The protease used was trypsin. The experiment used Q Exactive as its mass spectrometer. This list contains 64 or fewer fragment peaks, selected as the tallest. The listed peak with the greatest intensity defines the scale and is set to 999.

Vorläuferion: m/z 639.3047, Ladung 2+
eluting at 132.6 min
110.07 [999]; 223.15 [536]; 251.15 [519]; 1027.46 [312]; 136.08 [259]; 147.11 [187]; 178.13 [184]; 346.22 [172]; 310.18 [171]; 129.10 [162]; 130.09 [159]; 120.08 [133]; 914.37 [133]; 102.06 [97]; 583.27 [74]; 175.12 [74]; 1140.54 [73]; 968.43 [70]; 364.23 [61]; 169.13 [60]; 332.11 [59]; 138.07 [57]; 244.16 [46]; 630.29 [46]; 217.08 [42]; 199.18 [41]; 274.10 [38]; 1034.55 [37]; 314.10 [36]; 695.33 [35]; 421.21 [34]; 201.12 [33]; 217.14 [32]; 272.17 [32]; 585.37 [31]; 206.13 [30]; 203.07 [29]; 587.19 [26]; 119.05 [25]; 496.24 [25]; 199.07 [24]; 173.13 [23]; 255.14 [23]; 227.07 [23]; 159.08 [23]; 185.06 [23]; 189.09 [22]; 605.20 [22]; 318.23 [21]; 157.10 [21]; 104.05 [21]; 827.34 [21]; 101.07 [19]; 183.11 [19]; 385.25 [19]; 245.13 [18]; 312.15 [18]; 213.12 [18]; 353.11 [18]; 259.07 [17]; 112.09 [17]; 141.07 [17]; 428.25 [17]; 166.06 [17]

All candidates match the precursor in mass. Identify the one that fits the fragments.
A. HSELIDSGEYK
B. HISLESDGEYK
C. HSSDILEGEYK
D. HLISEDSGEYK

D, which is HLISEDSGEYK. b and y ions matched in the spectrum: 7 for A, 8 for B, 5 for C and 12 for D.

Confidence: firm
Peaks accounted for: 102.06 = imm(E), 110.07 = imm(H), 129.10 = y1-H2O, 130.09 = y1-NH3, 136.08 = imm(Y), 147.11 = y1, 173.13 = int(IS-CO), 183.11 = int(IS-H2O), 185.06 = int(DS-H2O), 189.09 = int(SE-CO), 199.07 = int(SE-H2O), 201.12 = int(IS), 203.07 = int(DS), 217.08 = int(SE), 223.15 = a2, 251.15 = b2, 274.10 = int(SGE), 310.18 = y2, 314.10 = int(SED-H2O), 332.11 = int(SED), 346.22 = b3-H2O, 364.23 = b3, 421.21 = y3-H2O, 496.24 = y4, 583.27 = y5, 630.29 = prec-H2O++, 695.33 = b6, 827.34 = y7, 914.37 = y8, 968.43 = b9, 1027.46 = y9, 1140.54 = y10